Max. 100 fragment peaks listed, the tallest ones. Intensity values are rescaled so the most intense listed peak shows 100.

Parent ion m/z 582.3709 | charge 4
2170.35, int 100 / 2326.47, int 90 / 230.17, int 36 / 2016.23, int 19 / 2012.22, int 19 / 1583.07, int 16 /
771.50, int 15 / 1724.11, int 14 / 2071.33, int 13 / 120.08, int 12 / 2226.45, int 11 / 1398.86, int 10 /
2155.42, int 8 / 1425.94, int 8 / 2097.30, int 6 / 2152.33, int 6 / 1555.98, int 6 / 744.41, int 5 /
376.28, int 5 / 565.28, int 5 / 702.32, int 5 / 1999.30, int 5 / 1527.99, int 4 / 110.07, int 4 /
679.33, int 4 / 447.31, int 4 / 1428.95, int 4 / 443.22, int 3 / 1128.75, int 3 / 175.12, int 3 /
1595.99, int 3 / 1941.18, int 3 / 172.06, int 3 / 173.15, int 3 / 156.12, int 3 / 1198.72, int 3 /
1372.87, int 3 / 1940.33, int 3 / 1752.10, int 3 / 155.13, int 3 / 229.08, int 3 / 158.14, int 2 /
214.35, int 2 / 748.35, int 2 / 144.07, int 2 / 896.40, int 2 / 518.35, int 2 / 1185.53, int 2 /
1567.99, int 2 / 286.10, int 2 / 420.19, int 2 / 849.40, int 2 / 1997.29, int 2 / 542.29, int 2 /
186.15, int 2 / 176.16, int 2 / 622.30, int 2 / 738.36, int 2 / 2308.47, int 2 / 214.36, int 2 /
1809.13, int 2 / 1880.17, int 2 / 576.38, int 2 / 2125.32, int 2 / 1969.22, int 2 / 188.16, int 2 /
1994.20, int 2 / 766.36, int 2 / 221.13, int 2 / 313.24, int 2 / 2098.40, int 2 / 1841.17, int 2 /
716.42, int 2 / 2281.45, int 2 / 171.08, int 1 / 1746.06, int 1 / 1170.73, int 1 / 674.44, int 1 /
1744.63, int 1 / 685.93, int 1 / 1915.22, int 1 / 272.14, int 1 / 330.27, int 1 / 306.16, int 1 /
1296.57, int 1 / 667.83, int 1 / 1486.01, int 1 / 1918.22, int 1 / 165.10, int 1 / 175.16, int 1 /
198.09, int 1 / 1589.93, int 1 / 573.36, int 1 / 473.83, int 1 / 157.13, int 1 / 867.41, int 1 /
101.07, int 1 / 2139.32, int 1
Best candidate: (tmt)-AGGTK(succ)PK(tmt)K(tmt)PVGAAK(tmt) (prob. 0.40)
Peak assignments:
intact tag	230.17
y1	376.28
y2	447.31
y3	518.35
y5	674.44
a5	716.42
b5	744.41
y6	771.50
y7	1128.75
a7	1170.73
b7	1198.72
y8	1486.01
a8	1527.99
b8	1555.98
y9	1583.07
a10	1724.11
b10	1752.10
b11	1809.13
b12	1880.17
parent	2326.47

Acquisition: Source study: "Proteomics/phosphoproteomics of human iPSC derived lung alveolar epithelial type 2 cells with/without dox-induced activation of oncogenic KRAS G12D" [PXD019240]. The sample material stems from Homo sapiens. Sample details: strain: iPSC line with NKX2-1 GFP and SFTPC tdTomato reporters; material: iPSC-derived alveolar epithelial type 2 cells; genotype: doxycycline-inducible KRAS G12D in AAVS1; extract: whole proteome; tmt mix: doxycycline vs vehicle. Proteolysis: trypsin. Data acquired on Q Exactive HF-X. Processing: isotope clusters collapsed and converted to charge 1; other peaks left as measured.